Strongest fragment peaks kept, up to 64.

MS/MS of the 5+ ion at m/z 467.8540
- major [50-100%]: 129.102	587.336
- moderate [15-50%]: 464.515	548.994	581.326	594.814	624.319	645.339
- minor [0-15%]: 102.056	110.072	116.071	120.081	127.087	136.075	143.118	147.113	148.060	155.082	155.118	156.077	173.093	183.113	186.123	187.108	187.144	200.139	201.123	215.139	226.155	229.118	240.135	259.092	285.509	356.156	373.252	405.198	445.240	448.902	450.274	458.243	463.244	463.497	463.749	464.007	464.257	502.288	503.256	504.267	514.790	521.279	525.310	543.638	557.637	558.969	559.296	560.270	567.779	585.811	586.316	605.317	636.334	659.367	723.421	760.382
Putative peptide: KKEGGKATVETDTGKTVTVKEE
Probability correct: 90%
Modified residues: none
Elemental formula: C98H171N27O38
Calculated mass: 2334.2278 Da
Mass error: +2.5 ppm
Backbone bonds with an ion: 7 of 21
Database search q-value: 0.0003
Residues the ladder does not order: E3-V9, T11-V17, K20-E21
Fragment annotation:
102.056 → imm E
129.102 → b2++
148.060 → y1+
259.092 → y2-H2O+
405.198 → y3+
450.274 → b9++
504.267 → y4+
514.790 → b10++
594.814 → y11-H2O++
605.317 → y5+
645.339 → y12-H2O++

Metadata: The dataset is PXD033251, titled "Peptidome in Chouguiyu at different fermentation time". The sample was sourced from Siniperca chuatsi. Sample conditions: material: fermented fish (Chouguiyu); treatment: spontaneous fermentation; time: 8 days fermentation; extract: peptide extract (0.01 M HCl, ethanol deproteinised). These peptides were analyzed without prior protease digestion. The peptide ions were fragmented by HCD; the mass spectrometer was Q Exactive HF.